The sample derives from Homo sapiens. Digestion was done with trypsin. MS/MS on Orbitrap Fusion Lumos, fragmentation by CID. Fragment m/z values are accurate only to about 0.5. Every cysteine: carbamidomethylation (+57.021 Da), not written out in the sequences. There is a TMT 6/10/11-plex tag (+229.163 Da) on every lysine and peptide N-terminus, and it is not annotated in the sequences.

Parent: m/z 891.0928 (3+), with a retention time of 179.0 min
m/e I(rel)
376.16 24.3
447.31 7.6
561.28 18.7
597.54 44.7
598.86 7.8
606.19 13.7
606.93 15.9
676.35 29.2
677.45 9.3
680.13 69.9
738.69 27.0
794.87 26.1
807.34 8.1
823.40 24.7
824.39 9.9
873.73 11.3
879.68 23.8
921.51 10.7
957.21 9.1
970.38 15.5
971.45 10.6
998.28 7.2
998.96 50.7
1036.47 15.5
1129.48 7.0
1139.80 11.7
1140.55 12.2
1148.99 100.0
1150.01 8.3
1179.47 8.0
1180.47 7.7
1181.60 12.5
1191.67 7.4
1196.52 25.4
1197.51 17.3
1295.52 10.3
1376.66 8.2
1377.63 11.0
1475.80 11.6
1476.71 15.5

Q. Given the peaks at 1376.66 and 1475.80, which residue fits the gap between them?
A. Taking the difference yields 99.14, in agreement with valine (V), residue mass 99.07.

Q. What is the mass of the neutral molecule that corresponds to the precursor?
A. Neutral mass: 2670.257 Da; formula: (m/z − 1.00728) × 3.

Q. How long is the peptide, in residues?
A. 19 amino acid residues.

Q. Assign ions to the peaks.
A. 376.16 = y1 +K | 447.31 = y2 +A | 561.28 = y3 +N | 676.35 = y4 +D | 807.34 = y5 +M | 921.51 = y6 +N | 1036.47 = y7 +D | 1196.52 = y8 +C | 598.86 = y8 2+ | 1295.52 = y9 +V | 823.40 = b5 | 970.38 = b6 +F | 1376.66 = b10 | 1475.80 = b11 +V | 738.69 = b11 2+ | 998.28 = b15 2+ | 1148.99 = b18 2+ +DNA | 1179.47 = y8-NH3 | 606.19 = b9-H2O 2+ | 680.13 = b10-H2O 2+ | 677.45 = y4 iso1 | 824.39 = b5 iso1 | 971.45 = b6 iso1 | 1197.51 = y8 iso1

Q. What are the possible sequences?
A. AM(ox)EFVFGTTFVCDNMDNAK (prob. 99%)

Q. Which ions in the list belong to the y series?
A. y1, y2, y3, y4, y5, y6, y7, y8 and y9.

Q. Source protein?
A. Structural maintenance of chromosomes protein 2 (SMC2, O95347), residues 619 to 637.